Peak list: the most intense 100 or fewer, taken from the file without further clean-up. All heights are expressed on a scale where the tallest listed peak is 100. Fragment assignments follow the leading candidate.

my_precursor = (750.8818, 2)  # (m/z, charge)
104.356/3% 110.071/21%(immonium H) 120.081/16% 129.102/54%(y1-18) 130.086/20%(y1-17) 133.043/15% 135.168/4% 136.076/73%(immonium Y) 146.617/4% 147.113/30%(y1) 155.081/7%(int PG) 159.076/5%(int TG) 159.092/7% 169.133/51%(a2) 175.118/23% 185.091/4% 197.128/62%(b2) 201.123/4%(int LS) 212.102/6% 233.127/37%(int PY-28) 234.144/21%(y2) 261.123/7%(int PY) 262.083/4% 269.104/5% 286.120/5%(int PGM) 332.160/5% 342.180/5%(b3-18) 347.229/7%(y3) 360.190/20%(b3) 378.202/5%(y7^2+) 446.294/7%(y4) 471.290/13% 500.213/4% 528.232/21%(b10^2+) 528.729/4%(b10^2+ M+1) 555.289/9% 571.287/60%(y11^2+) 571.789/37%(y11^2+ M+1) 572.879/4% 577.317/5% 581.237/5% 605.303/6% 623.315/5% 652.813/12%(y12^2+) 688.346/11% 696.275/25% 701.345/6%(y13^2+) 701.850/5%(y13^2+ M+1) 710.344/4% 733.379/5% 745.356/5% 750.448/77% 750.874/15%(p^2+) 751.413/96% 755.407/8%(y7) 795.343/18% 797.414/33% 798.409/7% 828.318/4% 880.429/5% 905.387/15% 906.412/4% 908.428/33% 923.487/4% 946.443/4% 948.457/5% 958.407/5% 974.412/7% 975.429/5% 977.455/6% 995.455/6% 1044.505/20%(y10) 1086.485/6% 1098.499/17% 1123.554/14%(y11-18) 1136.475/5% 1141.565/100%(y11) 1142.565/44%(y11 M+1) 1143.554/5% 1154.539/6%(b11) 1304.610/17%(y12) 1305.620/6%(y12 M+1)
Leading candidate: VPYPGMTGHDVLSK
Probability: 99%
Other possibilities: none close
Calculated monoisotopic mass: 1499.7442 Da | Precursor error: +3.2 ppm | Matched intensity: 59% | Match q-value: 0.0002 | Taxon: Mytilus edulis | Order taken from the database: G5-T7, G8-D10

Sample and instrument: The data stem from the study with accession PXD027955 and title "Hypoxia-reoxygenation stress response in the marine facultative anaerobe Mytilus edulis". Sample species: Mytilus edulis. Conditions of this sample: material: digestive gland mitochondria; extract: phosphoprotein enrichment; treatment: hypoxia-reoxygenation (10 min anoxia, 15 min reoxygenation). Proteolysis was carried out with trypsin. Instrument for these spectra: Q Exactive.